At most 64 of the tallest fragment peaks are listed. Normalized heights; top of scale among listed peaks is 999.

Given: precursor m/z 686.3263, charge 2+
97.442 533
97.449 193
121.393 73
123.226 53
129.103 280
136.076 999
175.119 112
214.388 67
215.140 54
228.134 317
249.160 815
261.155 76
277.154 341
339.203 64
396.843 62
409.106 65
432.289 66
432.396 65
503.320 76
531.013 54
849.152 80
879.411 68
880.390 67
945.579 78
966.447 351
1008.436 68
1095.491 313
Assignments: y4 (432.289), y5 +A (503.320), y8 +C[Carbamidomethyl]SE (879.411), y9 +S (966.447), y10 +E (1095.491), b2 +YL (277.154), y1-H2O (129.103), a2 (249.160), imm. Y (136.076)
Sequence: YLESC[Carbamidomethyl]SEAATLK (0.90)
Theoretical neutral mass: 1370.6388 Da; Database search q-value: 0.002; Order taken from the database: Y1-L2, C5-E7, A9-K12

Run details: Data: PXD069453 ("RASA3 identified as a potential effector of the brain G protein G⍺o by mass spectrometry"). Sample origin: Mus musculus. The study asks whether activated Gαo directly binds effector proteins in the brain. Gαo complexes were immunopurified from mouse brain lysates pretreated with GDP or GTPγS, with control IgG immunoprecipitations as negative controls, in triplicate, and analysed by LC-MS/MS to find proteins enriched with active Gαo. Sample details: material: whole brain lysate immunoprecipitate; treatment: control IgG IP; extract: gel plug in-gel tryptic digest. The digesting enzyme was trypsin. Note that the data were acquired on Q Exactive Plus with HCD fragmentation.